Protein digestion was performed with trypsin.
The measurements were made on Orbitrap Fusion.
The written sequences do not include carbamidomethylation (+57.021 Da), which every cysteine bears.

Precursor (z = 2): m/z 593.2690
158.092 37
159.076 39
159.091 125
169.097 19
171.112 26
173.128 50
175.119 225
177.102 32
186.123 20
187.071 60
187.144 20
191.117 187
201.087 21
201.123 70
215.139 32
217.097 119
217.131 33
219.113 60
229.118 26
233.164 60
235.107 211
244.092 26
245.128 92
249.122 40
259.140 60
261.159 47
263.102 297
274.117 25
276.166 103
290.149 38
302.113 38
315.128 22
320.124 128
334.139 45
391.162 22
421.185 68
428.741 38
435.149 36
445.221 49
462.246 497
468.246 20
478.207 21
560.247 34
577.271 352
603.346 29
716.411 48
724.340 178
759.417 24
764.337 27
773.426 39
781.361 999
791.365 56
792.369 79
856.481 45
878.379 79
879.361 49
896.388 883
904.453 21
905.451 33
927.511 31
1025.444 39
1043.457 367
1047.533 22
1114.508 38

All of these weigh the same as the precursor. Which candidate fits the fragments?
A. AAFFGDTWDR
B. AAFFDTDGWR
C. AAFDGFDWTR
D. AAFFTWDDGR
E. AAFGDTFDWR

Option: C; peptide: AAFDGFDWTR. The matched b and y ions number 6 for A, 5 for B, 9 for C, 6 for D and 6 for E.

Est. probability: 0.99
Peak labels:
781.361  y6
896.388  y7
462.246  y3
1043.457  y8
577.271  y4
263.102  internal-FD
175.119  y1
235.107  internal-FD-28
191.117  internal-AF-28
724.340  y5
320.124  internal-FDG
159.091  imm W
276.166  y2
878.379  y7-18
219.113  internal-AF
259.140  y2-17
445.221  y3-17
879.361  y7-17
334.139  internal-AFD
1025.444  y8-18
302.113  internal-DW
290.149  b3
158.092  y1-17
435.149  internal-DGFD
560.247  y4-17
764.337  y6-17
274.117  internal-DW-28
391.162  internal-AFDG